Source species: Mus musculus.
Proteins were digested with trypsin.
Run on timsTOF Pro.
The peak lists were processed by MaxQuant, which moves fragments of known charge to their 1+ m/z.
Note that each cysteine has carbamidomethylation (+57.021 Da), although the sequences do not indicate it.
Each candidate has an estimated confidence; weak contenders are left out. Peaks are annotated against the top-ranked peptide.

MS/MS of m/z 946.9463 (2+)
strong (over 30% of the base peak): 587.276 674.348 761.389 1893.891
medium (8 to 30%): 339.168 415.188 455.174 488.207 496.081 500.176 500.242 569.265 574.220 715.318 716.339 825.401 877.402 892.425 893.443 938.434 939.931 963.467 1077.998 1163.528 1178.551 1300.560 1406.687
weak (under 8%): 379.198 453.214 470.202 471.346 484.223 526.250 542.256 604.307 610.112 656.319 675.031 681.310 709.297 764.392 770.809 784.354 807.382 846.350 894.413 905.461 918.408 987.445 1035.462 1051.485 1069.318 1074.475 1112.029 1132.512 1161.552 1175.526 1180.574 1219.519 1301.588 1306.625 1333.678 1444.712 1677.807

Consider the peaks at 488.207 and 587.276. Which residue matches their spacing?
The distance between the peaks is 99.069, which fits the residue mass of valine (V), 99.068.

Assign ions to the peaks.
674.348 = y6, 587.276 = b6, 761.389 = y7, 963.467 = y9, 892.425 = y8, 1178.551 = y11, 569.265 = b6-H2O, 938.434 = p-NH3++, 825.401 = b8-H2O, 488.207 = b5, 1219.519 = b12, 379.198 = y3, 1306.625 = y12, 1132.512 = b11, 470.202 = b5-H2O, 894.413 = y17-H2O++, 1677.807 = y16

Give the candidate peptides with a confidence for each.
SQGSQVQQSAMSPPTTMK, probability 0.95